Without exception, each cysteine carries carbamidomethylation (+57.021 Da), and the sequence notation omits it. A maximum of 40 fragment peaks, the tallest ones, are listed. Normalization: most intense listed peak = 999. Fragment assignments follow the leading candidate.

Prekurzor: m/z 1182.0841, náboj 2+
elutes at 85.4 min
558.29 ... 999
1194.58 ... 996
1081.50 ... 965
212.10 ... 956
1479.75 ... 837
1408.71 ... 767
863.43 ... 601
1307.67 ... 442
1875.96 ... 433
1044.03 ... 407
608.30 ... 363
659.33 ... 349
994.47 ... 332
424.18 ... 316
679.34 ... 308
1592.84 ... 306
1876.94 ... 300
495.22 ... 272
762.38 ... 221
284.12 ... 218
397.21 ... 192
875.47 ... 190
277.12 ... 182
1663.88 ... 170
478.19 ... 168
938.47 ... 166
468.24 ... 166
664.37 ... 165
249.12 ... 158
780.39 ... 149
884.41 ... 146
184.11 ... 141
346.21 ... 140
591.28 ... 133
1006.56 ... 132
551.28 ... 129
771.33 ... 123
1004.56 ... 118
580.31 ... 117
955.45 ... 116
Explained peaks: 184.11 int(PN-CO) | 212.10 int(PN) | 249.12 a2 | 277.12 b2 | 284.12 int(PDA) | 346.21 y3 | 397.21 int(PDAL) | 424.18 int(PNPD) | 468.24 int(PDALA) | 495.22 int(PNPDA) | 558.29 y5 | 608.30 int(PNPDAL) | 659.33 y6 | 771.33 b7 | 863.43 y8 | 884.41 b8 | 938.47 y18++ | 955.45 b9 | 994.47 y9 | 1044.03 y20++ | 1081.50 y10 | 1194.58 y11 | 1307.67 y12 | 1408.71 y13 | 1479.75 y14 | 1592.84 y15 | 1663.88 y16 | 1875.96 y18
Best candidate: FEPNPDALATIISMGFTPDQAK
Confidence: 99%
Elemental formula: C106H163N25O34S
Calculated mass: 2362.1515 Da
Protein: Ubiquitin carboxyl-terminal hydrolase (PSYICH_LOCUS233, A0A9P0G6Y2)
Residues: 675-696
Organism: Psylliodes chrysocephalus
Precursor neutral mass: 2362.154 Da

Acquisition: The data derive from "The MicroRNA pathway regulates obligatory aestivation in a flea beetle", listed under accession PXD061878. The sample derives from Psylliodes chrysocephalus. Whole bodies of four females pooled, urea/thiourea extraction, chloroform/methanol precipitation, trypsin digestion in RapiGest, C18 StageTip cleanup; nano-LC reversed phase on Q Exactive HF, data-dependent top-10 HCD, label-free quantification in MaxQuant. Proteins were cut into peptides with trypsin. Note that fragmentation was by HCD.